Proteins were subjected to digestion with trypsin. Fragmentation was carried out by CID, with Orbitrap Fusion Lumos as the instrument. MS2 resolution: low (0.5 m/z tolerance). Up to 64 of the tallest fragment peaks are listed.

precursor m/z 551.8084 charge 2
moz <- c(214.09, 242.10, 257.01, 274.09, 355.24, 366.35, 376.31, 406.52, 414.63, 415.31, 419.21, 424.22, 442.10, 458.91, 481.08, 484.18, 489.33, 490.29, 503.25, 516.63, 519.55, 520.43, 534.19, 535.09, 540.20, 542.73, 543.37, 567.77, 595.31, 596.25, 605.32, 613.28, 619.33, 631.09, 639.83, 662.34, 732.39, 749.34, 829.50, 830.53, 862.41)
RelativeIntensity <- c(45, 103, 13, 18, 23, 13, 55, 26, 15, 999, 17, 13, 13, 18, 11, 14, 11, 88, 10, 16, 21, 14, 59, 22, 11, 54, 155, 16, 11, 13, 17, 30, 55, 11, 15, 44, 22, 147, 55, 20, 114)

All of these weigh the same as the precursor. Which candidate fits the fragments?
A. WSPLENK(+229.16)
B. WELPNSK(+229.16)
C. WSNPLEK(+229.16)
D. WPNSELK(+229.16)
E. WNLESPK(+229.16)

Final answer: A, WSPLENK(+229.16).

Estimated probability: 99%
Fragment matches: 415.31 y5++ | 490.29 y2 | 619.33 y3 | 376.31 y1 | 829.50 y5 | 542.73 precursor-H2O++ | 613.28 b5 | 732.39 y4 | 830.53 y5 13C